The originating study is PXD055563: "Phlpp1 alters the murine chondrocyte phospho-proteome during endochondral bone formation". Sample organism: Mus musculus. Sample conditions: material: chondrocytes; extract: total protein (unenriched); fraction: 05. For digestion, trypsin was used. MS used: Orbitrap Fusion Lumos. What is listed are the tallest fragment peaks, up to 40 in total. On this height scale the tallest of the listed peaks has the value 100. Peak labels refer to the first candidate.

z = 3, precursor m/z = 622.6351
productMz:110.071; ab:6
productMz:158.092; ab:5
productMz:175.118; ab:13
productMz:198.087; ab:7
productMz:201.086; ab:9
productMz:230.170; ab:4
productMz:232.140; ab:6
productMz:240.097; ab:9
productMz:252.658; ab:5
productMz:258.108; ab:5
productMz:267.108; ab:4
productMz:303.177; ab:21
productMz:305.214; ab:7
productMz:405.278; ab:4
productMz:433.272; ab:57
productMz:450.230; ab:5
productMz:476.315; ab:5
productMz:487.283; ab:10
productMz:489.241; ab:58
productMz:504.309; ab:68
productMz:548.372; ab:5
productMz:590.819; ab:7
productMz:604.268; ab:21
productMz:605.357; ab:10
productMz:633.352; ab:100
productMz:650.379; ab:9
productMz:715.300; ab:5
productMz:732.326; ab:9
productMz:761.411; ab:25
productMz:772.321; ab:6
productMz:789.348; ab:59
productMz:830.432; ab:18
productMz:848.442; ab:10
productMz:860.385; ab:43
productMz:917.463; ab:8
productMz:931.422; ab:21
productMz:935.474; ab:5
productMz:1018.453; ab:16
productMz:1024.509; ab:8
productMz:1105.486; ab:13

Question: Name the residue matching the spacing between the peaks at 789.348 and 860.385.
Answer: The spacing comes out at 71.037. That corresponds to alanine (A), residue mass 71.037.

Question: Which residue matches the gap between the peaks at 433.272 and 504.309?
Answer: Here the gap is 71.037, a match for alanine (A) with its residue mass of 71.037.

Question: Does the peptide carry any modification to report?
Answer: Yes. To be listed: a TMTpro tag on the N-terminus.

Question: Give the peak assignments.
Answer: 633.352 is b3; 504.309 is b2; 789.348 is y8; 489.241 is y5; 433.272 is b1; 860.385 is y9; 761.411 is b4; 931.422 is y10; 303.177 is y3; 604.268 is y6; 830.432 is b5-H2O; 1018.453 is y11; 175.118 is y1; 1105.486 is y12; 848.442 is b5; 605.357 is a3; 487.283 is b2-NH3; 240.097 is int. EQ-H2O; 201.086 is int. AE; 732.326 is y7; 917.463 is b6-H2O; 305.214 is intact tag; 232.140 is y2; 772.321 is y8-NH3; 715.300 is y7-NH3; 258.108 is int. EQ; 476.315 is a2; 158.092 is y1-NH3; 935.474 is b6; 405.278 is a1

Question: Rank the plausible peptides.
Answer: [TMTpro]-QAEQSSAAGQDGEAGR 99%

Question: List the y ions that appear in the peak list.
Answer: y1, y2, y3, y5, y6, y7, y8, y9, y10, y11 and y12.

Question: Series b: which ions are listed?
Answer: b1, b2, b3, b4, b5 and b6.

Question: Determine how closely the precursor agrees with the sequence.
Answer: Expected m/z 622.6351; deviation -0.1 ppm.

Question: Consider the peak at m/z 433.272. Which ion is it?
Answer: The ion observed at m/z 433.272 is b1. It represents the first residue (Q), charge 1+.